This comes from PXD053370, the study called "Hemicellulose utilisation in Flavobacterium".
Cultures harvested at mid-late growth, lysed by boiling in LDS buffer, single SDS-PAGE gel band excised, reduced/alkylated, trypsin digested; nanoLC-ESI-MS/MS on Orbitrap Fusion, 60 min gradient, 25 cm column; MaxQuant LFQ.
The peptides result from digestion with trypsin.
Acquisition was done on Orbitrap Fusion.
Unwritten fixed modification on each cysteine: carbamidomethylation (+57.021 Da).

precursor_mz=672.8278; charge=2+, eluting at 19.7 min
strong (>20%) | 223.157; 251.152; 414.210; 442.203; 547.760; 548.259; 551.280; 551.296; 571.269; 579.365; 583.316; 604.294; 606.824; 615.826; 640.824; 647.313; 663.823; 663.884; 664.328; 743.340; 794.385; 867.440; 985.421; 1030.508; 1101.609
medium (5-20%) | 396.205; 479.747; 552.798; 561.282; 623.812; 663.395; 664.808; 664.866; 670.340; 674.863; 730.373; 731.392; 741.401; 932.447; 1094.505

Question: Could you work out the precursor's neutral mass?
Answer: 1343.641 Da. Working: subtract the proton mass 1.00728 from the m/z, then multiply by 2.

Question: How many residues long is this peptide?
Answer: Length: 10 residues.

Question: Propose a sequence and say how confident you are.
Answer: HLYHFPVM(ox)ER
Chance of being right: 99%

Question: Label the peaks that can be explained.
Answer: 223.157 is a(2), 251.152 is b(2), 396.205 is b(3)-H2O, 414.210 is b(3), 547.760 is y(8)++, 548.259 is y(8)++ isotope, 551.280 is b(4), 561.282 is internal-LYHF, 583.316 is y(5)-CH4SO, 604.294 is y(9)++, 647.313 is y(5), 663.823 is precursor-H2O++, 664.328 is precursor-NH3++, 794.385 is y(6), 867.440 is y(7)-CH4SO, 1030.508 is y(8)-CH4SO, 1094.505 is y(8)

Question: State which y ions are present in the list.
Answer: y5, y6, y8 and y9.

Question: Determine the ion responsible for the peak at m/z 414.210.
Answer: m/z 414.210 is due to b(3), that is, the first 3 residues (HLY), charge 1+.

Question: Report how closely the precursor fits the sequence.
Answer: The expected m/z is 672.8295, making the error -2.5 ppm.